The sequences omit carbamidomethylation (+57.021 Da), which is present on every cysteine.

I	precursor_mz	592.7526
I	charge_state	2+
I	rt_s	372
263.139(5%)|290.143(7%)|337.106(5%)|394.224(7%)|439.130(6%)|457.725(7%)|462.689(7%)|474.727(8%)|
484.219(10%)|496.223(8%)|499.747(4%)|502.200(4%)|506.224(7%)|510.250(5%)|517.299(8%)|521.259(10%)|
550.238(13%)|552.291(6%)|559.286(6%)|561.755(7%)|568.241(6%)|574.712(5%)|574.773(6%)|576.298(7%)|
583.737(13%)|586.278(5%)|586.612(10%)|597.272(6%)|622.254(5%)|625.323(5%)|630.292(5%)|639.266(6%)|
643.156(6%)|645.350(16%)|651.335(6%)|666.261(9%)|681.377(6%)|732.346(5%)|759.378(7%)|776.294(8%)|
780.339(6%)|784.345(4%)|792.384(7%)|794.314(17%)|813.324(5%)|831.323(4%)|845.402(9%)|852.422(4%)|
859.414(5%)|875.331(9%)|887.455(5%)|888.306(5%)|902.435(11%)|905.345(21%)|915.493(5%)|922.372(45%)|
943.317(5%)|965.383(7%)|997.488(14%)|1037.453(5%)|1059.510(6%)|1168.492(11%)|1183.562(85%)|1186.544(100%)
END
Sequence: YVQEDSCQR
Reliability: 90%
Chemical formula: C47H73N15O19S
Error: -1.8 ppm
Share of listed intensity explained: 18%
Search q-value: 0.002
Protein: Myotubularin-related protein 12 (Mtmr12, Q80TA6)
Explained peaks:
  922.372 y7
  905.345 y7-17
  794.314 y6
  583.737 p-18(2+)
  550.238 y4
  776.294 y6-18
  263.139 b2

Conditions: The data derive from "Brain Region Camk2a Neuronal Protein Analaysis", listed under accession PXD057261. Sample from Mus musculus. Recorded for this sample: extract: BONCAT-labelled protein enrichment (DBCO beads). Enzyme used for proteolysis: trypsin. Source instrument: timsTOF Pro.